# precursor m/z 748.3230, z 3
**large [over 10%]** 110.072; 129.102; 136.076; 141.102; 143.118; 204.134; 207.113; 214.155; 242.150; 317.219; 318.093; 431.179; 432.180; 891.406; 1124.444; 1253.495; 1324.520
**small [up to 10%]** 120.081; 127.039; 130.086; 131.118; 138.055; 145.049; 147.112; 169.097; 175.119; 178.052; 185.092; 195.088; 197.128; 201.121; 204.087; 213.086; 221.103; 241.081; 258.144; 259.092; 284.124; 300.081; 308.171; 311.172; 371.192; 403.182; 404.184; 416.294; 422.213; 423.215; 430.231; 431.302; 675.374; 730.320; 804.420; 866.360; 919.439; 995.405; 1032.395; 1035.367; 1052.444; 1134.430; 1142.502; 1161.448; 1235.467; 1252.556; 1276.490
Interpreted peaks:
175.119	y1 +R
416.294	y3 +LK
675.374	y6 +GSN[Deamidated]
804.420	y7 +E
919.439	y8 +D
258.144	b2 +KE
1032.395	b8
1161.448	b9 +E
1324.520	b10 +Y
185.092	b3-H2O 2+
136.076	imm Y
Candidates: {"KEEEEEEEEYDEGSN[Deamidated]LKR": "80%"}

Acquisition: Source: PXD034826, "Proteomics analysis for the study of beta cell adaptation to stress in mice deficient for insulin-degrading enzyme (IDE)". Taxonomy: Mus musculus. Sample conditions: strain: NOD; material: pancreatic islets. Proteolysis was carried out with trypsin. Run on timsTOF. Multiply charged fragments may be listed at their singly charged m/z, since the data were charge-deconvoluted.